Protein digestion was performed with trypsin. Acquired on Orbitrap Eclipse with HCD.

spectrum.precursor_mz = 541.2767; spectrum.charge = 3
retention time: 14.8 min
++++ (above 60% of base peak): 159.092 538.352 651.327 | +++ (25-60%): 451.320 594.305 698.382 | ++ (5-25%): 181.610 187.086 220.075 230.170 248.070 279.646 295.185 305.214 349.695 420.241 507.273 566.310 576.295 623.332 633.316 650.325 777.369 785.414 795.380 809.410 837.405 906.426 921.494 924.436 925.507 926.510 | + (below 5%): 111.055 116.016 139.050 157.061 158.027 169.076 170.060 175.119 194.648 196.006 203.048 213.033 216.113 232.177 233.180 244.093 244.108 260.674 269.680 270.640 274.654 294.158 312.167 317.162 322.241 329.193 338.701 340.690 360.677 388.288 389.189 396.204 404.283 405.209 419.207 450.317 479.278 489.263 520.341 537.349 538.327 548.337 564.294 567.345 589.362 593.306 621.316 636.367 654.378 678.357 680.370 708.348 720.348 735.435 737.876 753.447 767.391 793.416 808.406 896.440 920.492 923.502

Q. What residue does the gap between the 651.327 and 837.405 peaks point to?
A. The gap equals 186.078 and corresponds to tryptophan (W), which has a residue mass of 186.079.

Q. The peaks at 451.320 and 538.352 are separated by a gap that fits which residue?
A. The distance between the peaks is 87.032, which fits the residue mass of serine (S), 87.032.

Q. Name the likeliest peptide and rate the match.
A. (tmtpro)-DSSGWSC(cam)SK(tmtpro), probability 99%

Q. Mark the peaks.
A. y1+ (451.320); y2+ (538.352); y2++ (269.680); y3+ (698.382); y3++ (349.695); y4+ (785.414); b1+ (420.241); b2+ (507.273); b3+ (594.305); b4+ (651.327); b5+ (837.405); b6+ (924.436); y2-H2O+ (520.341); y2-H2O++ (260.674); y3-H2O+ (680.370); y3-H2O++ (340.690); b2-H2O+ (489.263); b3-H2O+ (576.295); b4-H2O+ (633.316); b6-H2O+ (906.426); a2+ (479.278); a3+ (566.310); a4+ (623.332); a5+ (809.410); a6+ (896.440); internal GW-CO (216.113); internal SC(cam)-CO (220.075); internal GW (244.108); internal SC(cam) (248.070); Imm-W (159.092); whole tag (305.214)